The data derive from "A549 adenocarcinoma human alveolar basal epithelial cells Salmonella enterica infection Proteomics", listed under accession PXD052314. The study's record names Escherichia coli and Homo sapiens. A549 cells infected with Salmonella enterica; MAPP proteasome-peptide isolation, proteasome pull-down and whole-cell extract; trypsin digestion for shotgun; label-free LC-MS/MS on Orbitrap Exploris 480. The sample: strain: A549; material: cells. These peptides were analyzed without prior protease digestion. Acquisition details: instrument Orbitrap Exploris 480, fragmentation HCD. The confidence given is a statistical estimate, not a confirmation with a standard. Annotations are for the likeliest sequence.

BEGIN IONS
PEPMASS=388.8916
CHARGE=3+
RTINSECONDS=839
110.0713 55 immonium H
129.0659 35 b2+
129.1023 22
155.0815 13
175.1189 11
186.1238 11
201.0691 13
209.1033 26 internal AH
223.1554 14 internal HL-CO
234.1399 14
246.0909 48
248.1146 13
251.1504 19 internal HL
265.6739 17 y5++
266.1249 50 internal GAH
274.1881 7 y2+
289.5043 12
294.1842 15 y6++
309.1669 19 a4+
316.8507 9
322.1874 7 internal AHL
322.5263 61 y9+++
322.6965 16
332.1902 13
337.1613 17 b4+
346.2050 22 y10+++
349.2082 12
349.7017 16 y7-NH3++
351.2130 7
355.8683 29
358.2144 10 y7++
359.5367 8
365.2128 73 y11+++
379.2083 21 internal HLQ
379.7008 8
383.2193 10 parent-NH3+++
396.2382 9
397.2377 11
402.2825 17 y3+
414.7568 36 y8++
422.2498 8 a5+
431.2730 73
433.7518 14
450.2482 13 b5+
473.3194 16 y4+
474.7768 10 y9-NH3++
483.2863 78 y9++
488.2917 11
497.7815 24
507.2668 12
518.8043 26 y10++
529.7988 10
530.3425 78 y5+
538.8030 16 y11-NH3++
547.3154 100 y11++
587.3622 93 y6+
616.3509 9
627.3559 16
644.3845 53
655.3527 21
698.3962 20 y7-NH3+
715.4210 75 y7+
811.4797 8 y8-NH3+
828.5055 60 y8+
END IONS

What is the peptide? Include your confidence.
AGAHLQGGAKRV - firm